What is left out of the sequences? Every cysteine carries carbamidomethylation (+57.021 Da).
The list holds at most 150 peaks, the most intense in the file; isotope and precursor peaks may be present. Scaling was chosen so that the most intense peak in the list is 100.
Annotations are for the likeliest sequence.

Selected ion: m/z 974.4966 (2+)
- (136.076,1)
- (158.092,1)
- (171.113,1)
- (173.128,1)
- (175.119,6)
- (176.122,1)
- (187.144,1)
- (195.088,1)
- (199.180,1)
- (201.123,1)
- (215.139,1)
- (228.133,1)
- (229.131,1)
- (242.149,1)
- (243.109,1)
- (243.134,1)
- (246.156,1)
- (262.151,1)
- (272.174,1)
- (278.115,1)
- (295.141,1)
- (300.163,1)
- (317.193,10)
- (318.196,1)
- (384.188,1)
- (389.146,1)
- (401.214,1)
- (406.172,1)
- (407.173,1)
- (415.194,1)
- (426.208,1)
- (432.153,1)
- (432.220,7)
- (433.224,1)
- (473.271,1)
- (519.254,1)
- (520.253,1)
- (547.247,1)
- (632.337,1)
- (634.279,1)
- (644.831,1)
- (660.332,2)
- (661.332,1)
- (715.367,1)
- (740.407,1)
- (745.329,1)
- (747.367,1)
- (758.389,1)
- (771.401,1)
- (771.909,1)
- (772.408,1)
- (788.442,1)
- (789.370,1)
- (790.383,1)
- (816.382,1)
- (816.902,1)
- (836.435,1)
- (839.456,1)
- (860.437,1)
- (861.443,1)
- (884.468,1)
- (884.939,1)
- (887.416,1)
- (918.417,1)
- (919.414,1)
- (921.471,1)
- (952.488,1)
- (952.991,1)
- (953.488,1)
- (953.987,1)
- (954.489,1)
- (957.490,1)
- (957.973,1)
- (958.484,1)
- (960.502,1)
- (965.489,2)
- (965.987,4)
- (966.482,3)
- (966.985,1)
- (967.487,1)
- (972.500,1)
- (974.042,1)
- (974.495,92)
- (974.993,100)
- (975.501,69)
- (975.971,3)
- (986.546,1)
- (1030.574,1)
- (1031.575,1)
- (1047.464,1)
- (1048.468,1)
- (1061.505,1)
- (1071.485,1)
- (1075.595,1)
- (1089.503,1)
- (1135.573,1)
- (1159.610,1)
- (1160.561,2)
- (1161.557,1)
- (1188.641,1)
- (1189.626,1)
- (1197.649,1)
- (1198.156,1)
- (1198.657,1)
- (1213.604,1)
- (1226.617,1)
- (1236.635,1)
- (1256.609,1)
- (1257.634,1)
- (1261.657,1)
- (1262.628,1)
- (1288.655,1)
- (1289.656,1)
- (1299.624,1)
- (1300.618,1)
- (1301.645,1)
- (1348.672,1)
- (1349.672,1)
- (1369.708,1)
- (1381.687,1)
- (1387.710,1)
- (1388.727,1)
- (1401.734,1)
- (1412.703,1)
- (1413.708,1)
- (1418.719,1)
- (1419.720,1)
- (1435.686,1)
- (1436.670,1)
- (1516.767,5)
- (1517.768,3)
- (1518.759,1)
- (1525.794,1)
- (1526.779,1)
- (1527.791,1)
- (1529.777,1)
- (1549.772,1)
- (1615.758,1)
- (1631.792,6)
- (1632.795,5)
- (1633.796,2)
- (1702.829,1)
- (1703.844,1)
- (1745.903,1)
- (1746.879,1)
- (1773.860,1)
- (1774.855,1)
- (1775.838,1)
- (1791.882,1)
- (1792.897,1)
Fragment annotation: 974.993 precursor 2+ isotope, 974.495 precursor 2+, 975.501 precursor 2+ 2nd isotope, 317.193 y3, 432.220 y4, 175.119 y1, 1631.792 b13, 1632.795 b13 isotope, 1516.767 b12, 965.987 precursor-NH3 2+, 1517.768 b12 isotope, 966.482 precursor-NH3 2+ isotope, 965.489 precursor-H2O 2+, 660.332 y6, 1633.796 b13 2nd isotope, 1159.610 b9, 918.417 y8, 1030.574 b8, 1288.655 b10, 789.370 y7, 519.254 b4, 1047.464 y9, 966.985 precursor-NH3 2+ 2nd isotope, 318.196 y3 isotope, 1773.860 b15, 1774.855 b15 isotope, 406.172 b3, 136.076 imm(Y), 433.224 y4 isotope, 1518.759 b12 2nd isotope, 1289.656 b10 isotope, 788.442 b6, 229.131 y2-NH3, 1412.703 y12-NH3, 1031.575 b8 isotope, 278.115 b2, 158.092 y1-NH3, 1048.468 y9 isotope, 1299.624 y11-NH3, 919.414 y8 isotope, 1300.618 y11-NH3 isotope, 547.247 y5, 1401.734 b11, 246.156 y2, 1413.708 y12-NH3 isotope, 1702.829 b14, 772.408 y13 2+ isotope, 1525.794 y13-NH3, 176.122 y1 isotope, 215.139 internal IE-CO, 1703.844 b14 isotope, 300.163 y3-NH3, 415.194 y4-NH3, 661.332 y6 isotope, 243.109 internal NQ, 771.909 y13 2+, 967.487 precursor-NH3 2+ 3rd isotope, 715.367 y12 2+, 389.146 b3-NH3, 243.134 internal IE, 632.337 b5, 644.831 b10 2+, 407.173 b3 isotope, 242.149 internal QL, 520.253 b4 isotope
Shortlist: {"YNQLLRIEEELDDAAR": "near certain, 99%"}
Matched intensity: 91%
Backbone bonds with an ion: 14 of 15
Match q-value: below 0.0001
Taxon: Frankia alni
Observed mass: 1946.979 Da
Likely interfering peptide: INGEDPGRNFLPAPGTVTTFVSPAGPGVR [z=3] - 228.133 b2, 740.407 y8, 986.546 y10, 1188.641 y12, 1213.604 b11, 1381.687 b13

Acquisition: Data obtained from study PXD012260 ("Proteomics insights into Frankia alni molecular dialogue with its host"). The sample was prepared from Frankia alni ACN14a. enzyme=trypsin. The mass spectrometer used for acquisition was Q Exactive.